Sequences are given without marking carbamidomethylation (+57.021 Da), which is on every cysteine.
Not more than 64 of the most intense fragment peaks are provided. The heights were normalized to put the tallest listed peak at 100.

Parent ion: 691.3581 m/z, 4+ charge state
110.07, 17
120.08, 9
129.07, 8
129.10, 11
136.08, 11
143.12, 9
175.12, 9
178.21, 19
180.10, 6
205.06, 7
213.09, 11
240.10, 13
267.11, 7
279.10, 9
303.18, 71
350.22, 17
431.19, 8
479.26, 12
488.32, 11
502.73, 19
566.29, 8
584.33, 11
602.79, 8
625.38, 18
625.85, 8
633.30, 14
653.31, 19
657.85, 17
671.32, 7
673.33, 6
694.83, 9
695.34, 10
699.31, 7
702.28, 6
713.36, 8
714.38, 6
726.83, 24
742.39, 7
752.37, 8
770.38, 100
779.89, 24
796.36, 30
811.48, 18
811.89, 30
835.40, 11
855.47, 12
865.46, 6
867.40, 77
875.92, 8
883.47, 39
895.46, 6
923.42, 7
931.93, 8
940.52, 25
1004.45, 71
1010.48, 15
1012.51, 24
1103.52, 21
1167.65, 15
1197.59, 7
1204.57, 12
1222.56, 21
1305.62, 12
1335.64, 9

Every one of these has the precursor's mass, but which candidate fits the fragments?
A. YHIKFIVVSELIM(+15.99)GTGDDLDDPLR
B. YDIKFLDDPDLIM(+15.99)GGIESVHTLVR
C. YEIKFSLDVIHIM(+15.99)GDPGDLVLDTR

B fits best. How many b and y ions match? 1 for A, 14 for B and 1 for C.

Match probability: 99%
Fragment annotation:
y1 175.12
y4 488.32
y5 625.38
y7 811.48
y8 940.52
y11 1167.65
y11^2 584.33
y12^2 657.85
y13^2 714.38
b2 279.10
b7 895.46
b8 1010.48
b10 1222.56
b11 1335.64
y12-64^2 625.85
immonium H 110.07
immonium F 120.08
immonium Y 136.08